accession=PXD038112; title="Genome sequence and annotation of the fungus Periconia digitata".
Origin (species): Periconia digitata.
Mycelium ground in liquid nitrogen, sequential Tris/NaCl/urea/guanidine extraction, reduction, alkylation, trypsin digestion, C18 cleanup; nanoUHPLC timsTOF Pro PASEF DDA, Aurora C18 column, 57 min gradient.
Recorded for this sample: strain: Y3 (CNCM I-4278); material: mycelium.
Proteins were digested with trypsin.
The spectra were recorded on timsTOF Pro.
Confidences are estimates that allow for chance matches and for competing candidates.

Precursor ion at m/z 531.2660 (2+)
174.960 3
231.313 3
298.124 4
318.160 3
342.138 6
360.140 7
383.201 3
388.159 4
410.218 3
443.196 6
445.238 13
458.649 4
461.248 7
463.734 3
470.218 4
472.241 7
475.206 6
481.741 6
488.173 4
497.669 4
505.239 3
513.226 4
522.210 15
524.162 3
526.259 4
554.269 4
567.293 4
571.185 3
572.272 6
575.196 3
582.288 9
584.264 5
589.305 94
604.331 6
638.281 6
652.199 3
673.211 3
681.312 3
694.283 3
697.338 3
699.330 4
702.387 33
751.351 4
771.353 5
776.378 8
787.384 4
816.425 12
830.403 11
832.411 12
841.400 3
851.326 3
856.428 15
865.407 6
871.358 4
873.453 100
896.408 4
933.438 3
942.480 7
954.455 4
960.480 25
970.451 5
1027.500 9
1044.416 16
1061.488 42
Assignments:
873.453 y8
589.305 y5
702.387 y6
960.480 y9
856.428 y8-NH3
816.425 y7
942.480 y9-H2O
461.248 y3
572.272 y5-NH3
342.138 b4-H2O
584.264 b7-NH3
513.226 b6-NH3
Likeliest peptide: TSGNIGAWQK
ID confidence: 99%
Modified residues: none | Formula: C46H72N14O15 | Theoretical neutral mass: 1060.5302 Da | Mass error: -12.0 ppm | Explained intensity: 50% | Precursor neutral mass: 1060.517 Da | Termini: one end was not made by the enzyme